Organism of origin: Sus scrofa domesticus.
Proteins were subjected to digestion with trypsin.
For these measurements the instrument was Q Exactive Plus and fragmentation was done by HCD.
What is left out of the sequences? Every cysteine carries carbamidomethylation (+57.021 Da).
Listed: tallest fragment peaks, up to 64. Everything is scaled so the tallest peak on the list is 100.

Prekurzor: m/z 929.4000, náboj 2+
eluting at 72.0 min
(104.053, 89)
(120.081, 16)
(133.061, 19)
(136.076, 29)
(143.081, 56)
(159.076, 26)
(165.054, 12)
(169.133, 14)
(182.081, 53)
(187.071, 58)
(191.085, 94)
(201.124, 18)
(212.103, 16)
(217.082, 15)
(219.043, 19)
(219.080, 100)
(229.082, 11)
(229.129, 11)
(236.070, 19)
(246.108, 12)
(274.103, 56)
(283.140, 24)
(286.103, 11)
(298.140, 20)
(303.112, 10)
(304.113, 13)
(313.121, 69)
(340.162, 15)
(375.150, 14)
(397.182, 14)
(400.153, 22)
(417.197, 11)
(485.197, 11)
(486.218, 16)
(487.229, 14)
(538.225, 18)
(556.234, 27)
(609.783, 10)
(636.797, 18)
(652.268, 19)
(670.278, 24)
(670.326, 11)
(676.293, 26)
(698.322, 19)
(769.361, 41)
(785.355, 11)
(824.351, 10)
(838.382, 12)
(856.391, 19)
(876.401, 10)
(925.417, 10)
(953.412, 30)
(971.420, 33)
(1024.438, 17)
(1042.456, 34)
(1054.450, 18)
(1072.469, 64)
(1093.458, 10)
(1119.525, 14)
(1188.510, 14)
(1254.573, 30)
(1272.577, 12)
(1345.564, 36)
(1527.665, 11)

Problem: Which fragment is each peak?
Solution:
mz,ion
182.081,y1+ +Y
313.121,y2+ +M
400.153,y3+ +S
187.071,b2+ +DA
274.103,b3+ +S
485.197,b6+ +PGG
556.234,b7+ +A
670.278,b9+ +GG
824.351,b11+ +PG
971.420,b12+ +F
1042.456,b13+ +A
1345.564,b16+ +STD
538.225,b7-H2O+
652.268,b9-H2O+
953.412,b12-H2O+
1024.438,b13-H2O+
1527.665,b18-H2O+
159.076,a2+
246.108,a3+
191.085,internal SM-CO
201.124,internal IS
212.103,internal PGG
217.082,internal TD
219.080,internal SM
283.140,internal PGGA
286.103,internal STD-H2O
304.113,internal STD
340.162,internal PGGAG
375.150,internal ASTD
397.182,internal PGGAGG
417.197,internal STDI
104.053,Imm-M
120.081,Imm-F
136.076,Imm-Y

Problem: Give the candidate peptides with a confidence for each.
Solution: DASPGGAGGPGFASTDISMY
Assignment confidence: near certain, 99%

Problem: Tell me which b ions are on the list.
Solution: b2, b3, b6, b7, b9, b11, b12, b13 and b16.

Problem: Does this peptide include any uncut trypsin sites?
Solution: Count: 0.